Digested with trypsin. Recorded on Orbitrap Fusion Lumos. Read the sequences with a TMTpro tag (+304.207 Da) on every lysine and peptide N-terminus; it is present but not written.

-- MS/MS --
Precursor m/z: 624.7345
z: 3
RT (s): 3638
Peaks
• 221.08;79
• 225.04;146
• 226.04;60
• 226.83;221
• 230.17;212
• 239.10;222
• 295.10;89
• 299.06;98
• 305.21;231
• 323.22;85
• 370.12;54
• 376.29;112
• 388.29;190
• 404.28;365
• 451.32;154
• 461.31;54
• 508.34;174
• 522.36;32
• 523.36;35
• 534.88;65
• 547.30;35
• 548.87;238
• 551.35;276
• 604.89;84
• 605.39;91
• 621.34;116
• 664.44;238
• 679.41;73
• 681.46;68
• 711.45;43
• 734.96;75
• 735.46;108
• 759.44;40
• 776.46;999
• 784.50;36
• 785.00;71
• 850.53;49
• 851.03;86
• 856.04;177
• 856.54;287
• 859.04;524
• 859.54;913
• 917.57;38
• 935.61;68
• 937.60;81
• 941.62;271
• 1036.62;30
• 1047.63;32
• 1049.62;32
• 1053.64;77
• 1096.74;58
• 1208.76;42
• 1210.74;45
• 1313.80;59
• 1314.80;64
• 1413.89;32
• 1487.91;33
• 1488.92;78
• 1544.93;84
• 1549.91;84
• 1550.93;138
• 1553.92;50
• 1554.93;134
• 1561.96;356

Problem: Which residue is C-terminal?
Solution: It is lysine (K).

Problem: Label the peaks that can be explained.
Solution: y1+ +K 451.32, y2+ +G 508.34, y4+ +GN 679.41, y5+ +P 776.46, y6+ +K 1208.76, y6++ 604.89, y8++ +FI 734.96, b1+ +V 404.28, b2+ +F 551.35, b3+ +I 664.44, b4+ +K 1096.74, b4++ 548.87, b8++ 711.45, a1+ 376.29, a2+ 523.36, cleaved tag 305.21, y6++ isotope 605.39, y8++ isotope 735.46

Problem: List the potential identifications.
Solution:
#1 VFIKPGNGK | 99%

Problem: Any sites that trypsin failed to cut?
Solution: No, none.

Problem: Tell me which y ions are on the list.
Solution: y1, y2, y4, y5, y6 and y8.

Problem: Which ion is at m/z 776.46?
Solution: That's y5+ at m/z 776.46, in other words the last 5 residues (PGNGK), charge 1+.